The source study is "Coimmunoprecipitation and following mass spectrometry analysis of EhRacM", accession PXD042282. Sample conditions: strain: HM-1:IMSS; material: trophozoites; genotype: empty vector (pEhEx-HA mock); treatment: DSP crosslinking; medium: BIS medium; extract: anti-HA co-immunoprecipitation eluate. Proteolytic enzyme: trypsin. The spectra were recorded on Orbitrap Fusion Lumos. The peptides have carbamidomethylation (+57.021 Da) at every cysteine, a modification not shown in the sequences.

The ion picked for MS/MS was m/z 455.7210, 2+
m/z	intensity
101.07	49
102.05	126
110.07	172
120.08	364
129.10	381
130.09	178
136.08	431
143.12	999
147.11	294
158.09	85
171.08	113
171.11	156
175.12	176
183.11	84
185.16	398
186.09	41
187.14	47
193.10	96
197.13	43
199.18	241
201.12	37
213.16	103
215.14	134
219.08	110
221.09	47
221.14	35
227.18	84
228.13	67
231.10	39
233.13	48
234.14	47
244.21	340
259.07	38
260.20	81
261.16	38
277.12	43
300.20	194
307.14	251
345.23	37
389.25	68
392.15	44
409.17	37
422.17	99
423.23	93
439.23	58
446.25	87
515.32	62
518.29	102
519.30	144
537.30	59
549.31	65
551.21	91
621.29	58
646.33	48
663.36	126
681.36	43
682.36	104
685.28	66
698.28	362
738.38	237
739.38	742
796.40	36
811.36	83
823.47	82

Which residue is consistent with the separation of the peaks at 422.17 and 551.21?
They sit 129.04 apart, and that matches glutamate (E) (residue mass 129.04).

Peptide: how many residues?
Length: 7 residues.

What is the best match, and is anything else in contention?
VLFEDCK 99%

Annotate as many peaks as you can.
{"185.16": "a2", "129.10": "y1-H2O", "120.08": "imm. F", "698.28": "y5", "147.11": "y1", "307.14": "y2", "130.09": "y1-NH3", "102.05": "imm. E", "213.16": "b2", "422.17": "y3", "551.21": "y4", "811.36": "y6", "392.15": "internal FED"}